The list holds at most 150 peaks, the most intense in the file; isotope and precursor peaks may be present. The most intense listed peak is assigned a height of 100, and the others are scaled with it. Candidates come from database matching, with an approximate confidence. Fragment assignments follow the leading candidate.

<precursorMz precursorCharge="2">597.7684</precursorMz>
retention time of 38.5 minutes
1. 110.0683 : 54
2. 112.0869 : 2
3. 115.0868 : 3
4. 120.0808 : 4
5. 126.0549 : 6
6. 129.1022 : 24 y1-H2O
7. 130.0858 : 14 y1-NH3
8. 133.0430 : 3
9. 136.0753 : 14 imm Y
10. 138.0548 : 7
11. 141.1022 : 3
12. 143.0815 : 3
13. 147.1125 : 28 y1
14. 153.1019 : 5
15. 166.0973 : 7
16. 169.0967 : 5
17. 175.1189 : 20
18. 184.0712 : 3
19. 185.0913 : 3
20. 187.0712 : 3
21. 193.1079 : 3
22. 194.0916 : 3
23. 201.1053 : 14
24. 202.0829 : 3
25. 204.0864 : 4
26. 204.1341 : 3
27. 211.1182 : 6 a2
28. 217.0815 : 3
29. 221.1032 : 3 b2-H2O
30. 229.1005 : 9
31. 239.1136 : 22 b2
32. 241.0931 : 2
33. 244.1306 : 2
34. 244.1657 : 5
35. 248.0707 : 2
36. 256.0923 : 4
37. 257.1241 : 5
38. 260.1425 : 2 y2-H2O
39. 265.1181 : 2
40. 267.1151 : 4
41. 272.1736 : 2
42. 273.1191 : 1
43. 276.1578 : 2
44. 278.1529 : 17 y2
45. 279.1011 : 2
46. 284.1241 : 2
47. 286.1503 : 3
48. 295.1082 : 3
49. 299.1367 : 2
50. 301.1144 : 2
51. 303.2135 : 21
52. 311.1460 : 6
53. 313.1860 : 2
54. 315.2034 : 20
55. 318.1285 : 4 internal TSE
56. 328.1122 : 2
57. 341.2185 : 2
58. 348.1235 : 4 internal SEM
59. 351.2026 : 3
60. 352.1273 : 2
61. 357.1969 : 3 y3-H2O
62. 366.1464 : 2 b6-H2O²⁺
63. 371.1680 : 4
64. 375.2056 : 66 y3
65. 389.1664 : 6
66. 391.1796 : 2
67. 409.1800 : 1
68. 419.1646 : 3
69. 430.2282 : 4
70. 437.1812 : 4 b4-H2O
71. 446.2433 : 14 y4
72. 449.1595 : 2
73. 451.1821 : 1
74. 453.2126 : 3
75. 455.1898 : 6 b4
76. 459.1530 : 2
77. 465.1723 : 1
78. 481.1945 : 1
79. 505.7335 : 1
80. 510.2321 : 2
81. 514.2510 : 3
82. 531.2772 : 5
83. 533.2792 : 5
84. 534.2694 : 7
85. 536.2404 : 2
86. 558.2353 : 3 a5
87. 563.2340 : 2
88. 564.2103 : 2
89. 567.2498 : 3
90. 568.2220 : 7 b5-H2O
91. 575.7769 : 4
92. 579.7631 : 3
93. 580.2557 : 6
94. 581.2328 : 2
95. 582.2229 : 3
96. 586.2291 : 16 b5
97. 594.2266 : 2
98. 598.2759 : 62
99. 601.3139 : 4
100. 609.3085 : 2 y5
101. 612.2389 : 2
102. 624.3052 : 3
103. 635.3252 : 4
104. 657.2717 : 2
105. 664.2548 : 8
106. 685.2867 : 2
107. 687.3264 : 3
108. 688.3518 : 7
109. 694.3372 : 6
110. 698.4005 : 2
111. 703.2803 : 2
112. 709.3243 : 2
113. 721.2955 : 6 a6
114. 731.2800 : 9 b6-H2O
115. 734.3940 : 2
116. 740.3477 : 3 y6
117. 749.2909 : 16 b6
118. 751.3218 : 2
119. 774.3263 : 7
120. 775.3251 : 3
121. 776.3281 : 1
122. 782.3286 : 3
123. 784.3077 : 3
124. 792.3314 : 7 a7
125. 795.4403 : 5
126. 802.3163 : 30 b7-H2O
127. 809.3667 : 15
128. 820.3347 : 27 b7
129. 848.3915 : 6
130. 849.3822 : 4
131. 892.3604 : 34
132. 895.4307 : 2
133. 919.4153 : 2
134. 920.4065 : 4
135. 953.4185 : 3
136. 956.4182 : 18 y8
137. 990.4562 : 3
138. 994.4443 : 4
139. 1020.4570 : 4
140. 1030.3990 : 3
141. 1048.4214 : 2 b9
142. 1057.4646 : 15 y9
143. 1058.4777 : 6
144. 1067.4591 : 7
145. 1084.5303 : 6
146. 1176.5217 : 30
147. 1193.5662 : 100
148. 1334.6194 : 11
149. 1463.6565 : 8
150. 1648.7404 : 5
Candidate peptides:
* HTSEMYAPMK (99%)
Mods: none; Elemental formula: C51H79N13O16S2; Calculated monoisotopic mass: 1193.5209 Da; Error: +1.1 ppm; Explained intensity: 34%; Bonds covered: 8 of 9; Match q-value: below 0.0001; Neutral mass: 1193.522 Da
Probable co-eluting peptide: GGSGQDYTDPAK (2+), giving b3 = 202.0829, y3 = 315.2034, y4 = 430.2282, y5 = 531.2772, y6 = 694.3372, y7 = 809.3667, y9 = 994.4443

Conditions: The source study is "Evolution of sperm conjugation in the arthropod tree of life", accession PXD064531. Experimental condition: organism: Cuerna striata; material: spermatostyles (pooled from several males); extract: SDS-PAGE gel slice, in-gel tryptic digest; fraction: gel slice 2. Digestion was done with trypsin. Data were collected on Orbitrap Fusion Lumos.